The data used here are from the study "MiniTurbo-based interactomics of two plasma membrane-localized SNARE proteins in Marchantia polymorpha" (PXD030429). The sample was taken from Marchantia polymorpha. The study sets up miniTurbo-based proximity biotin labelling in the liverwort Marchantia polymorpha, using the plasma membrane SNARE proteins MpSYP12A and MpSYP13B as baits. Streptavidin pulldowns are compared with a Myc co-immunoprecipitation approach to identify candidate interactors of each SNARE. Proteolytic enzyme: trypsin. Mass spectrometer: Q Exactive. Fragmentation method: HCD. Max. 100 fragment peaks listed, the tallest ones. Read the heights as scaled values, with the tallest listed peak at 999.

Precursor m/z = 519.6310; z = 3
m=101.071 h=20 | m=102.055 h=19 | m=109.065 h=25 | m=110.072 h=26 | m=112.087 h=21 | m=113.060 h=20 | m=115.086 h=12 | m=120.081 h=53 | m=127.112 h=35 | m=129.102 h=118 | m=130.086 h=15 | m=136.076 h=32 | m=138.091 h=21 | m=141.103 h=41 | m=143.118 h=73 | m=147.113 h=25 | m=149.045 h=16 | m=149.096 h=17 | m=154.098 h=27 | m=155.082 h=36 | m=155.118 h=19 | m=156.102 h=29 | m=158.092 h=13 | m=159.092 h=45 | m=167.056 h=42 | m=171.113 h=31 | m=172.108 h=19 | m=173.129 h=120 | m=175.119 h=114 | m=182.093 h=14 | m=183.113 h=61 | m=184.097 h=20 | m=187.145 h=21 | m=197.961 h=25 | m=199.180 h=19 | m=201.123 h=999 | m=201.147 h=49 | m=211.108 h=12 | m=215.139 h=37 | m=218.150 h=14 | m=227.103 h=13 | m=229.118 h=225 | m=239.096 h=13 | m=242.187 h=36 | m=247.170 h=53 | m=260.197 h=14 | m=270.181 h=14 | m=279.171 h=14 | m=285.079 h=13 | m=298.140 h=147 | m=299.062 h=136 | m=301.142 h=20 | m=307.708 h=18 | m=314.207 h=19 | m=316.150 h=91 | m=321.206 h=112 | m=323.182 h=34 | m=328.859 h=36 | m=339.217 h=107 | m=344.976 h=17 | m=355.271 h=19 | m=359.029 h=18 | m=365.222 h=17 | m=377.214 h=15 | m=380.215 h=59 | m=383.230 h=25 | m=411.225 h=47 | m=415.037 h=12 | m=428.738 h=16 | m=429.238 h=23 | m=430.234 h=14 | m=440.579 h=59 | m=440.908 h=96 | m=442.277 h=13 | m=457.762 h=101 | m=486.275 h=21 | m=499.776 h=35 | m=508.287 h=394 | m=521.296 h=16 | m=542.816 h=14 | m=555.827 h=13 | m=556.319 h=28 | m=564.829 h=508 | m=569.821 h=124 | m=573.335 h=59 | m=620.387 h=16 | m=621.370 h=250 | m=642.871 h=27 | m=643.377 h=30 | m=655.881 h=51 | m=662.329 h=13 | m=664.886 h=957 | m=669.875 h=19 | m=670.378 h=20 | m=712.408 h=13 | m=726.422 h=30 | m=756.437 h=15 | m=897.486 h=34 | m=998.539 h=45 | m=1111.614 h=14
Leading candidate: DLSLITGQRPVTTR
Assignment confidence: 99%
Theoretical neutral mass: 1555.8682 Da; Cleavages seen: 9 of 13; Protein match: Large ribosomal subunit protein uL5c (AXG93_3256s1100, A0A176VLP2); Location: 140-153; Species: Marchantia polymorpha; Observed mass: 1555.871 Da; Residues whose order the peaks leave open: D1-L2, G7-Q8, P10-V11
Peak identities: 101.071 (imm. Q) | 112.087 (imm. R-NH3) | 158.092 (y1-NH3+) | 175.119 (y1+) | 187.145 (IT-CO internal) | 201.123 (a2+) | 211.108 (b2-H2O+) | 215.139 (IT internal) | 229.118 (b2+) | 298.140 (b3-H2O+) | 314.207 (LSL internal) | 316.150 (b3+) | 365.222 (y6++) | 377.214 (y3+) | 411.225 (b4-H2O+) | 429.238 (b4+) | 457.762 (y8++) | 499.776 (y9-NH3++) | 508.287 (y9++) | 555.827 (y10-H2O++) | 564.829 (y10++) | 573.335 (y5+) | 621.370 (y11++) | 655.881 (y12-H2O++) | 664.886 (y12++) | 712.408 (y6-NH3+) | 897.486 (y8-NH3+) | 998.539 (y9-NH3+) | 1111.614 (y10-NH3+)